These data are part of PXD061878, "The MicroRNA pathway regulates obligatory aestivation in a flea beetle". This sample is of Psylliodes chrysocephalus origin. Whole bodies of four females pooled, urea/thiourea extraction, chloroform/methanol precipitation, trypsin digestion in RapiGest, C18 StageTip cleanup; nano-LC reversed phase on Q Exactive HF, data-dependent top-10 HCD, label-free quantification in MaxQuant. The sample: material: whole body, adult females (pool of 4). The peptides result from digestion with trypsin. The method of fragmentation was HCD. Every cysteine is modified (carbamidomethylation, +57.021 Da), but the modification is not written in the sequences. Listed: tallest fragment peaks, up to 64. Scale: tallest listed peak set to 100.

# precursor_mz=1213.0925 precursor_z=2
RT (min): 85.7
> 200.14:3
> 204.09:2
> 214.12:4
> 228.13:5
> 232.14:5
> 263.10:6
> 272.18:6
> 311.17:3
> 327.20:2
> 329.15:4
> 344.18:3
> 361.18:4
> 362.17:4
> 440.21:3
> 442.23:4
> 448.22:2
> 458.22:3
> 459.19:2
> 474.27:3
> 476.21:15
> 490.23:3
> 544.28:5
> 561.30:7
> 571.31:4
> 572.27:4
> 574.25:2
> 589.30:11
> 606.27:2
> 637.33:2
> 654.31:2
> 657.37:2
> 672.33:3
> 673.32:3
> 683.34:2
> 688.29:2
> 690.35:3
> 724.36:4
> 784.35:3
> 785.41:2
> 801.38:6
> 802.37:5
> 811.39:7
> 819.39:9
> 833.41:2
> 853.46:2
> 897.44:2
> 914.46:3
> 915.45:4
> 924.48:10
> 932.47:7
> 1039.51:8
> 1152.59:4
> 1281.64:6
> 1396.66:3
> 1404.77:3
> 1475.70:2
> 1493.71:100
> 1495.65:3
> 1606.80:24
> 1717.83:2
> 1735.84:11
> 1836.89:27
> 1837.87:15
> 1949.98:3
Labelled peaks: 232.14: y2; 361.18: y3; 474.27: y4; 637.33: y5; 724.36: y6; 811.39: y7; 924.48: y8; 1039.51: y9; 1152.59: y10; 1281.64: y11; 1396.66: y12; 1493.71: y13; 1606.80: y14; 1735.84: y15; 1836.89: y16; 1949.98: y17; 263.10: b2; 362.17: b3; 476.21: b4; 589.30: b5; 690.35: b6; 819.39: b7; 932.47: b8; 1475.70: y13-H2O; 1717.83: y15-H2O; 459.19: b4-NH3; 572.27: b5-NH3; 672.33: b6-H2O; 673.32: b6-NH3; 801.38: b7-H2O; 802.37: b7-NH3; 914.46: b8-H2O; 915.45: b8-NH3; 448.22: a4; 561.30: a5; 200.14: internal NI-CO; 214.12: internal VN; 228.13: internal NI; 327.20: internal VNI; 329.15: internal DVN; 344.18: internal ITE; 442.23: internal DVNI; 458.22: internal NITE
Possible identities:
1. FDVNITELPDEIDLSSYIEGR - near certain
Modifications: none
Calculated monoisotopic mass: 2424.1697 Da
Error: +0.3 ppm
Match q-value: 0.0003
Protein match: RNA helicase (PSYICH_LOCUS13368, A0A9P0D8Z1)
Location: 405-425
Residues the ladder does not order: F1-D2, G20-R21